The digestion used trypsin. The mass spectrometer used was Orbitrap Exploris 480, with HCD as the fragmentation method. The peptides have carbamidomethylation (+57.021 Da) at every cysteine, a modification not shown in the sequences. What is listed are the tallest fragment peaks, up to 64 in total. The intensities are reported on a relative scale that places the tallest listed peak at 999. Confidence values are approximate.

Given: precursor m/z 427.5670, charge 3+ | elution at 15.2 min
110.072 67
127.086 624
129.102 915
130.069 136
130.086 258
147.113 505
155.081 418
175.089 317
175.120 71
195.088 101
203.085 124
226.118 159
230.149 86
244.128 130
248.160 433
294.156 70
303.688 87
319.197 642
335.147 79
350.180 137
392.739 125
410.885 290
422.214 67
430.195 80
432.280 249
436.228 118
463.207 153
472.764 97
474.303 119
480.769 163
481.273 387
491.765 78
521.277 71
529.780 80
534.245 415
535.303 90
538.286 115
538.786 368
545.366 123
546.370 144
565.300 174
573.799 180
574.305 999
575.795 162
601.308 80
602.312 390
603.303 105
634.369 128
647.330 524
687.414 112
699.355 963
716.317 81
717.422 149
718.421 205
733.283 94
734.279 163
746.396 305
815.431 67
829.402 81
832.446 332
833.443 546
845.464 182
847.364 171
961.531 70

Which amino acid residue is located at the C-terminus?
That is arginine (R).

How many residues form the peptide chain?
Its length is 11 residues.

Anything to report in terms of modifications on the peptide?
Nope.

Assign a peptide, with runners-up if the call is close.
LQGHVVLAQCR - high

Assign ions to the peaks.
175.120 (y(1)) | 335.147 (y(2)) | 463.207 (y(3)) | 534.245 (y(4)) | 647.330 (y(5)) | 746.396 (y(6)) | 845.464 (y(7)) | 491.765 (y(8)^2) | 436.228 (b(4)) | 535.303 (b(5)) | 634.369 (b(6)) | 575.795 (y(10)-17^2) | 110.072 (imm. H)
Further peaks fit a co-eluting peptide: MADKDGDLIATK, 3+, precursor 426.55. Ions: 147.113 (y(1)) | 203.085 (b(2)) | 248.160 (y(2)) | 319.197 (y(3)) | 432.280 (y(4)) | 545.366 (y(5)) | 733.283 (b(7)) | 832.446 (y(8))